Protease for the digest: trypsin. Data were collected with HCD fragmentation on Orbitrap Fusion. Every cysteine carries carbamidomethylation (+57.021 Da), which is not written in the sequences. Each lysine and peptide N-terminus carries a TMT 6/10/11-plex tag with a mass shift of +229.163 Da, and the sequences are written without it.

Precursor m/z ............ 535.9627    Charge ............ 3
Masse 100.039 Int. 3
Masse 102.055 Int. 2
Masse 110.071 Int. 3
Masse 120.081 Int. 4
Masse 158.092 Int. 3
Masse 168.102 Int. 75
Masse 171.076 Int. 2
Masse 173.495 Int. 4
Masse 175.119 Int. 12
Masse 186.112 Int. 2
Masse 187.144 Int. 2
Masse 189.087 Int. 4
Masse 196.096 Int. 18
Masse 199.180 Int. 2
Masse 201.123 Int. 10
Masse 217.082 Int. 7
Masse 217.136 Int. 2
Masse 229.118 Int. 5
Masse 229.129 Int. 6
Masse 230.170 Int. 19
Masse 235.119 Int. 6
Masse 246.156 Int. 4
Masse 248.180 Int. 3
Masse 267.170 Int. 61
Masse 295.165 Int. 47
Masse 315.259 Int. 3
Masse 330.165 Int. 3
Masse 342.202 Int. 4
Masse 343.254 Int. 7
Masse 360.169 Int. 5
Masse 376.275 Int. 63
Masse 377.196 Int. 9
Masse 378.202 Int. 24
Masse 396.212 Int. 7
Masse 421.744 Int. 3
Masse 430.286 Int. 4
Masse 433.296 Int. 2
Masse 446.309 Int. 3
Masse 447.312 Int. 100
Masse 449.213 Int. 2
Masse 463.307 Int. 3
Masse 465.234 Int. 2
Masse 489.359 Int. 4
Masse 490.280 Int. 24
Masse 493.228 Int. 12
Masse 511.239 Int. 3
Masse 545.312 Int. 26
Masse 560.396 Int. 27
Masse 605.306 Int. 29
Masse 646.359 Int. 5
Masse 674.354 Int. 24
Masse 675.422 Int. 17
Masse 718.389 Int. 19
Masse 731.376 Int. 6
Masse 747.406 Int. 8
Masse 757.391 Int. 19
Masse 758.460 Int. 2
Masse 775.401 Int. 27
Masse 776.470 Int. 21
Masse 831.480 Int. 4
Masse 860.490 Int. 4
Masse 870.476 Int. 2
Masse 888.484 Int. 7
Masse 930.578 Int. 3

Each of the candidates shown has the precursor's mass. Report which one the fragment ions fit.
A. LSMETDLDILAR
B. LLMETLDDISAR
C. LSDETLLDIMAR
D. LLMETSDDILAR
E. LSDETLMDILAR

Best fit: C
The number of matched b and y ions is 4 for A, 3 for B, 13 for C, 3 for D and 10 for E.

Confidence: very high
Peaks accounted for: immonium E 102.06 | y1-NH3 158.09 | y1 175.12 | y2-NH3 229.13 | tag ion 230.17 | y2 246.16 | a1 315.26 | LLD internal 342.20 | b1 343.25 | y3-NH3 360.17 | y3 377.20 | b2 430.29 | y4 490.28 | b3 545.31 | y5 605.31 | a4 646.36 | b4 674.35 | y6 718.39 | a5 747.41 | b5-H2O 757.39 | b5 775.40 | y7 831.48 | a6 860.49 | b6-H2O 870.48 | b6 888.48